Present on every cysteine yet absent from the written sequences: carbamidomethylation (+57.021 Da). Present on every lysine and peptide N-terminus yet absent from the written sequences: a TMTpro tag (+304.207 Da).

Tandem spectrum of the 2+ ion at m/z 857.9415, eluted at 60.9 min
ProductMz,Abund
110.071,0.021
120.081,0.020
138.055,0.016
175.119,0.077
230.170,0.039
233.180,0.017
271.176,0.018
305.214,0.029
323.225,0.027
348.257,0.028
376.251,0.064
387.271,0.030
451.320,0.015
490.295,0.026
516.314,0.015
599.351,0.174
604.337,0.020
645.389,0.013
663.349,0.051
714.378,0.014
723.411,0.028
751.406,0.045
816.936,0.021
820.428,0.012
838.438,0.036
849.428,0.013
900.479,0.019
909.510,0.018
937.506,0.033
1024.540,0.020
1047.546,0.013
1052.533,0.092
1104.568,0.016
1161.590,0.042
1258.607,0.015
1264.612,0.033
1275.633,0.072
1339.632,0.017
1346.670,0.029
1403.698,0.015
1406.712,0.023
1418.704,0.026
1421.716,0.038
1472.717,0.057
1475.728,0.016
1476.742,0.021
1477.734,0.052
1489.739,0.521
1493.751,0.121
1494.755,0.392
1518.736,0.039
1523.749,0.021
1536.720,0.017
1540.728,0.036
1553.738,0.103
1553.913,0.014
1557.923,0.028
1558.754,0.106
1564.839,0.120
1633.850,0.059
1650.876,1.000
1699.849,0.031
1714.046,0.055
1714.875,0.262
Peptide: ANGGFSVDM[Oxidation]EVLR (prob. 0.90)
Mods: oxidation on M9; Error: +0.2 ppm; Matched intensity: 30%; Cleavages seen: 10 of 12; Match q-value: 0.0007; Source protein: Synapsin-1 (Syn1, P09951); Protein positions: 157-169; Organism: Rattus norvegicus; Neutral mass: 1713.868 Da; Specificity: one end was not made by the enzyme; Order not shown by the fragments: V11-L12
Identified fragments: 120.081 -> imm. F, 175.119 -> y1, 271.176 -> y2-NH3, 305.214 -> whole tag, 348.257 -> a1, 376.251 -> b1, 387.271 -> y3, 490.295 -> b2, 516.314 -> y4, 599.351 -> y5-CH4SO, 604.337 -> b4, 663.349 -> y5, 714.378 -> y6-CH4SO, 723.411 -> a5, 751.406 -> b5, 820.428 -> b6-H2O, 838.438 -> b6, 849.428 -> p-NH3++, 900.479 -> y8-CH4SO, 909.510 -> a7, 937.506 -> b7, 1024.540 -> a8, 1047.546 -> y9-CH4SO, 1052.533 -> b8, 1104.568 -> y10-CH4SO, 1161.590 -> y11-CH4SO, 1264.612 -> b10-CH4SO, 1275.633 -> y12-CH4SO, 1339.632 -> y12, 1523.749 -> b12-NH3, 1714.875 -> p

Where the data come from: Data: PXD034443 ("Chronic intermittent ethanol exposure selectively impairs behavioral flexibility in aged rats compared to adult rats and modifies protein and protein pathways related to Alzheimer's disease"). Sample source (organism): Rattus norvegicus. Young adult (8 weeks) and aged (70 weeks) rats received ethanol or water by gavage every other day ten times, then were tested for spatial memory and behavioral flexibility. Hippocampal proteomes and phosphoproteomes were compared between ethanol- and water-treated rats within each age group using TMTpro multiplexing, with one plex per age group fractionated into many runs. Conditions of this sample: material: hippocampus; time: young adult (8 weeks old at start); tmt mix: ethanol gavage and water gavage rats; fraction: 19. Enzyme: trypsin. Recorded on Q Exactive HF.